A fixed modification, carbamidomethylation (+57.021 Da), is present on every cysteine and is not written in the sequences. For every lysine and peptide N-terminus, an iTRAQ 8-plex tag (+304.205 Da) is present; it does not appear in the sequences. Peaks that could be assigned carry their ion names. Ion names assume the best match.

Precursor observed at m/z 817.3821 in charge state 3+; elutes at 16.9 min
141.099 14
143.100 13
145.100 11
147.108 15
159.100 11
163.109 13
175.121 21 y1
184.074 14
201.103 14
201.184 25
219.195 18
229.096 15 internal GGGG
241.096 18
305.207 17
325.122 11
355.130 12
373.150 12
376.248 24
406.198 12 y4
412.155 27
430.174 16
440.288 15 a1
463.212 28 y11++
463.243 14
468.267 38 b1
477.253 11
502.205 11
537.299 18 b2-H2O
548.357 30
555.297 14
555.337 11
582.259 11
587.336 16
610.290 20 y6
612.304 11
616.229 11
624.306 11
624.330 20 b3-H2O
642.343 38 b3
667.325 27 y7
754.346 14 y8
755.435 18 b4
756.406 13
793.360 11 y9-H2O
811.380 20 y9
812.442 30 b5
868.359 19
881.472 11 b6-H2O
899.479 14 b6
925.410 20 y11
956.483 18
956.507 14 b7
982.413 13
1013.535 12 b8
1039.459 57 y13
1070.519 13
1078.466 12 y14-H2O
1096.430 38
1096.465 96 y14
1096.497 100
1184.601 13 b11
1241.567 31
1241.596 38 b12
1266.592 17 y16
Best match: YSSLGSGGGGGGIGGGGGGSGFGGSSR
Confidence: very strong, 99%
Mods: only the fixed ones; Elemental formula: C93[13C]7H156N33[15N]O38; Monoisotopic mass: 2449.1525 Da; Share of listed intensity explained: 49%; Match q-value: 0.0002; Stretches of unproven order: F22-G23, G24-S26

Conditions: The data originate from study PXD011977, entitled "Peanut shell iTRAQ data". The analysed material came from Arachis hypogaea. Sample details: run type: fraction series; material: shell; extract: high-pH reversed-phase peptide fraction; itraq channels: mixed treatment conditions. Proteins were cut into peptides with trypsin. MS used: TripleTOF 5600.